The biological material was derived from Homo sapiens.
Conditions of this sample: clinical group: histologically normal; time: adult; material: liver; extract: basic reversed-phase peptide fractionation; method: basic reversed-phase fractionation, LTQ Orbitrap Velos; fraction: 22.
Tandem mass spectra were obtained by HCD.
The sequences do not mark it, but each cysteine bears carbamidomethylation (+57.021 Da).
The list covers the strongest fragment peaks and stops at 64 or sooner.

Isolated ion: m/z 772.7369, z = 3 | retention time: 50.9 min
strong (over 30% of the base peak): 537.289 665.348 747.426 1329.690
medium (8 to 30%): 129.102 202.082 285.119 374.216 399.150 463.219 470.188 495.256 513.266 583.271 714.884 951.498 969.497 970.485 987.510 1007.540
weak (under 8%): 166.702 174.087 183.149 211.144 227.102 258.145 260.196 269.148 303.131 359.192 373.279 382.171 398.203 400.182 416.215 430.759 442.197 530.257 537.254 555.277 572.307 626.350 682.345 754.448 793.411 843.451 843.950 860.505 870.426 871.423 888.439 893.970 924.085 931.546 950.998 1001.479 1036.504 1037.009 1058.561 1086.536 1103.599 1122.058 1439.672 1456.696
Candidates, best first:
1. NSTLNTSGLVPEGDALPIPGAHR (confidence 99%)
Precursor error: +0.8 ppm; Matched intensity: 78%; Bond coverage: 12 of 22; From protein: Cytosolic 10-formyltetrahydrofolate dehydrogenase (ALDH1L1, O75891); Species: Homo sapiens; Precursor neutral mass: 2315.189 Da
Interpreted peaks:
- 537.289: y5+
- 269.148: y5++
- 747.426: y7+
- 374.216: y7++
- 860.505: y8+
- 430.759: y8++
- 931.546: y9+
- 1103.599: y11+
- 1329.690: y13+
- 665.348: y13++
- 714.884: y14++
- 843.451: y17++
- 893.970: y18++
- 950.998: y19++
- 1007.540: y20++
- 202.082: b2+
- 303.131: b3+
- 416.215: b4+
- 530.257: b5+
- 888.439: b9+
- 987.510: b10+
- 1456.696: b15+
- 285.119: b3-H2O+
- 398.203: b4-H2O+
- 870.426: b9-H2O+
- 871.423: b9-NH3+
- 969.497: b10-H2O+
- 970.485: b10-NH3+
- 1439.672: b15-NH3+
- 174.087: a2+
- 183.149: internal-LP-CO
- 211.144: internal-LP
- 227.102: internal-PE
- 258.145: internal-SGL
- 359.192: internal-TSGL
- 399.150: internal-PEGD
- 470.188: internal-PEGDA
- 583.271: internal-PEGDAL
- 843.950: y17++ isotope
- 951.498: y19++ isotope